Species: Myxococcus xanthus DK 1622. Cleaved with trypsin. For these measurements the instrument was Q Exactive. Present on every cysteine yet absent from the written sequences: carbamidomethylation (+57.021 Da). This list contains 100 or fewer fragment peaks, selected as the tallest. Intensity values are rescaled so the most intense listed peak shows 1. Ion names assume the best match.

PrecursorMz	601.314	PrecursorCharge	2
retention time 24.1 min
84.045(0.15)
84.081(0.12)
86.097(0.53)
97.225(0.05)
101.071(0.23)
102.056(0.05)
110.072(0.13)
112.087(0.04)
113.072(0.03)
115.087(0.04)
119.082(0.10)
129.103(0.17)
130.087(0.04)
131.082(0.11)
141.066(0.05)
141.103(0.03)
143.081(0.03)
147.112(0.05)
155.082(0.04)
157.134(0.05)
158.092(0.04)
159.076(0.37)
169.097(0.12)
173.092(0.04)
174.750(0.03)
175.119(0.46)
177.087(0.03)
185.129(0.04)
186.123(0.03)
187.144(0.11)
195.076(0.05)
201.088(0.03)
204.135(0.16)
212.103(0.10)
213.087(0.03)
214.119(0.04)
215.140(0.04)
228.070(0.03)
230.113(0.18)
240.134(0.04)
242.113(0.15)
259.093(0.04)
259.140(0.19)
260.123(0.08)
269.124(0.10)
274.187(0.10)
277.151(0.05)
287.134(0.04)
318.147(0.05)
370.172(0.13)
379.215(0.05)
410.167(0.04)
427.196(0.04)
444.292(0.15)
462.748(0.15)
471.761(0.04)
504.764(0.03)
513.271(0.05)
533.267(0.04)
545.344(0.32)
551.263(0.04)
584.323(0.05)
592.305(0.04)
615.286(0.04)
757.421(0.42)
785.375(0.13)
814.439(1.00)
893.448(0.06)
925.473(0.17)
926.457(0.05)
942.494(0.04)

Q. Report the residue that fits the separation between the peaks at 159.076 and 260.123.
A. Taking the difference yields 101.047, in agreement with threonine (T), residue mass 101.048.

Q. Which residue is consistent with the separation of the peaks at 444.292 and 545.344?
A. Gap of 101.052 observed, consistent with residue mass 101.048 for threonine (T).

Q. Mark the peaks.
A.
84.045 → imm Q-NH3
86.097 → imm L/I
101.071 → imm Q
112.087 → imm R-NH3
131.082 → a2
141.066 → b2-H2O
155.082 → int GP
158.092 → y1-NH3
159.076 → b2
175.119 → y1
212.103 → int TQ-H2O
213.087 → int PD
230.113 → int TQ
242.113 → b3-H2O
260.123 → b3
269.124 → int GTQ-H2O
274.187 → y2
287.134 → int GTQ
370.172 → b4-H2O
379.215 → y7^2+
427.196 → b5-H2O
444.292 → y4
462.748 → y9-H2O^2+
471.761 → y9^2+
513.271 → y10-H2O^2+
545.344 → y5
592.305 → prec-H2O^2+
757.421 → y7
814.439 → y8
925.473 → y9-NH3
942.494 → y9

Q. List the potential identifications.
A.
  TGTQGPDTGLVR (confidence 99%)

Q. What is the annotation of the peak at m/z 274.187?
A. m/z 274.187 corresponds to y2, i.e. the last 2 residues (VR), charge 1+.